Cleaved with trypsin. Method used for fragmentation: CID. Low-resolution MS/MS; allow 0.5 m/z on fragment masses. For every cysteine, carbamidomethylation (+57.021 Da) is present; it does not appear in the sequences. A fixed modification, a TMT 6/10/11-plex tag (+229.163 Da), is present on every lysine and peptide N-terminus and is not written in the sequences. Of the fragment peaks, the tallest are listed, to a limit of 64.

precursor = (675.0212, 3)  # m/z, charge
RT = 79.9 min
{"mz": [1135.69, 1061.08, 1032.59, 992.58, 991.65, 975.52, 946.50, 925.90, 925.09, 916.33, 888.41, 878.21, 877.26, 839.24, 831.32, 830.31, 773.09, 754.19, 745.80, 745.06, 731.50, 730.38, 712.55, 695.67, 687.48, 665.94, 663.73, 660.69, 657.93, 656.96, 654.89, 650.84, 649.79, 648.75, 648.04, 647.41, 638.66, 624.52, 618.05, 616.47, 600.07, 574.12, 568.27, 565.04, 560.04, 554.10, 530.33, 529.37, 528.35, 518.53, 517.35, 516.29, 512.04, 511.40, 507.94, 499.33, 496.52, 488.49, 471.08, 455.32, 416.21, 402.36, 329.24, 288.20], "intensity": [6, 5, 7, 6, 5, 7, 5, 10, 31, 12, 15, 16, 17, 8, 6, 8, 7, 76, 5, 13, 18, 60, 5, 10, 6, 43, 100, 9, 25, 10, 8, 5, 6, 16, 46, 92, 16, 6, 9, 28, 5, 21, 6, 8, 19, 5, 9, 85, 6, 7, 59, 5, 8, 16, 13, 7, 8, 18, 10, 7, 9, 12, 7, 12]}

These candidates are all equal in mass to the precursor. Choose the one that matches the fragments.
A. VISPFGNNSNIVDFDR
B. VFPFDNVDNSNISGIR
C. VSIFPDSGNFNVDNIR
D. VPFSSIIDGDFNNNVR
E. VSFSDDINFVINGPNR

C, sequence VSIFPDSGNFNVDNIR. Match counts for b and y ions: 6 for A, 4 for B, 17 for C, 5 for D and 6 for E.

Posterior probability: 99%
Fragment annotation: {"288.20": "y2", "329.24": "b1", "402.36": "y3", "416.21": "b2", "496.52": "y8^2+", "499.33": "y4-H2O", "507.94": "b8-H2O^2+", "511.40": "b3-H2O", "517.35": "y4", "518.53": "y4 M+1", "529.37": "b3", "530.33": "b3 M+1", "568.27": "y10^2+", "574.12": "b9^2+", "616.47": "y5", "647.41": "b10^2+", "730.38": "y6", "731.50": "y6 M+1", "745.06": "b12-H2O^2+", "754.19": "b12^2+", "877.26": "y7", "888.41": "b6", "925.09": "b15^2+", "975.52": "b7", "991.65": "y8", "1032.59": "b8", "1135.69": "y10"}